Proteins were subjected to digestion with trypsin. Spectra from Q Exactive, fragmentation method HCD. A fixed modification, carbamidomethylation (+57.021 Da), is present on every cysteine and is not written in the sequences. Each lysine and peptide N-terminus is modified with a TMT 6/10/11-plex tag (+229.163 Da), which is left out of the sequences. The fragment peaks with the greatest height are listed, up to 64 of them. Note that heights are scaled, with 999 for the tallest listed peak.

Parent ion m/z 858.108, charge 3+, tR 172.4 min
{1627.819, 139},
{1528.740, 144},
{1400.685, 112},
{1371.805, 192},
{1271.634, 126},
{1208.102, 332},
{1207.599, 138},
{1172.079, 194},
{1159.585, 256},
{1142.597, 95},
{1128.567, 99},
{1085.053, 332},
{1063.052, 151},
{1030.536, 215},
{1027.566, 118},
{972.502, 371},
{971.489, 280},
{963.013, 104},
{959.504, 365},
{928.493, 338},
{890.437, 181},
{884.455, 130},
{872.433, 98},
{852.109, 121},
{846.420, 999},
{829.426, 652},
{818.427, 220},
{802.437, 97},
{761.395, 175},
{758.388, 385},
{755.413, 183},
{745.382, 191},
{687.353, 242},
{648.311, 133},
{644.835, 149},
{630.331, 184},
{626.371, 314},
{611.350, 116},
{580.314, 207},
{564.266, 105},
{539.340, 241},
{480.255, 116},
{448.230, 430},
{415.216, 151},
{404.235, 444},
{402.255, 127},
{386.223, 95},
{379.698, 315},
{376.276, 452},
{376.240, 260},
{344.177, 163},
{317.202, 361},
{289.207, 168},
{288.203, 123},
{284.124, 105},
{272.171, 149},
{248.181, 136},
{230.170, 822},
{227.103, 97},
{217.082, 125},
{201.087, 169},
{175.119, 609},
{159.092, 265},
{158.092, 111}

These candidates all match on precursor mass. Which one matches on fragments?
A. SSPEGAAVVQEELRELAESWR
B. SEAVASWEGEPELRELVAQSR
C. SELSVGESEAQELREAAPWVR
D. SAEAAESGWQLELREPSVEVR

Answer: A

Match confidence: secure, 99%
Annotation:
158.092,y(1)-NH3
159.092,imm. W
175.119,y(1)
201.087,internal AE
217.082,internal ES
227.103,internal PE
230.170,intact tag
284.124,internal PEG
289.207,a(1)
317.202,b(1)
376.240,a(2)
386.223,b(2)-H2O
404.235,b(2)
448.230,y(3)
580.314,y(9)^2
630.331,b(4)
644.835,y(10)^2
648.311,y(5)
687.353,b(5)
758.388,b(6)
761.395,y(6)
829.426,b(7)
852.109,precursor-H2O^3
872.433,y(7)-H2O
890.437,y(7)
928.493,b(8)
963.013,b(16)^2
1027.566,b(9)
1063.052,b(18)^2
1085.053,y(19)^2
1128.567,y(20)^2
1142.597,y(9)-NH3
1271.634,y(10)-NH3
1400.685,y(11)-NH3
1528.740,y(12)-NH3
1627.819,y(13)-NH3